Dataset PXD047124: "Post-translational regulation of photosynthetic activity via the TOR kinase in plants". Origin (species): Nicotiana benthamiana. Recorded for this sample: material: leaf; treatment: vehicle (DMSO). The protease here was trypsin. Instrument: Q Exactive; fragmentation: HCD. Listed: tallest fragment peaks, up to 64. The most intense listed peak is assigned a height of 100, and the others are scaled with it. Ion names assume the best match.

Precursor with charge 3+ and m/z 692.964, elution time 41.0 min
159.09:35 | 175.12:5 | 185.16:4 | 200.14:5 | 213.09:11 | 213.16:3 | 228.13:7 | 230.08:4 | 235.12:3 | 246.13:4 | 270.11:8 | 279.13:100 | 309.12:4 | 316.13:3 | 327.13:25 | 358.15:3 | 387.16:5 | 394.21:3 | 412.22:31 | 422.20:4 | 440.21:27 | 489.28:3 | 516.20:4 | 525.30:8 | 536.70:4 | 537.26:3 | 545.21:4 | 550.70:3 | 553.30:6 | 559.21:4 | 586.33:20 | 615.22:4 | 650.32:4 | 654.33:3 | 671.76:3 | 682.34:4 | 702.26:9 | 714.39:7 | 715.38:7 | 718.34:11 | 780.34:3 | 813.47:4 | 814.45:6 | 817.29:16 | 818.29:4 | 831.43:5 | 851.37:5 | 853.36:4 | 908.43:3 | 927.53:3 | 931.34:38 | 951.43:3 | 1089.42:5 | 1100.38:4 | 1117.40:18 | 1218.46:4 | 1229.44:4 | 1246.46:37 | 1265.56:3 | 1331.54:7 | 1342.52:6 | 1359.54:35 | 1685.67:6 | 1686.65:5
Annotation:
279.13 → y2
718.34 → y7
831.43 → y8
387.16 → b3
516.20 → b4
702.26 → b6
817.29 → b7
931.34 → b8
1117.40 → b9
559.21 → b9 2+
1246.46 → b10
1359.54 → b11
1685.67 → b15
1100.38 → b9-NH3
550.70 → b9-NH3 2+
1229.44 → b10-NH3
615.22 → b10-NH3 2+
1342.52 → b11-NH3
671.76 → b11-NH3 2+
1089.42 → a9
1218.46 → a10
1331.54 → a11
213.09 → int(PD)
228.13 → int(GGL)
230.08 → int(DN)
270.11 → int(PDG)
316.13 → int(WE)
327.13 → int(PDGG)
440.21 → int(PDGGL)
537.26 → int(PDGGLP)
159.09 → imm(W)
Shortlist: {"RDDEGEDNWELPDGGLPY": "firm, 99%"}
Modified residues: none
Matched intensity: 71%
Backbone bonds with an ion: 10 of 17
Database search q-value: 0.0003
Neutral mass: 2075.870 Da
Order taken from the database: R1-D3, G5-E6, P12-G15, P17-Y18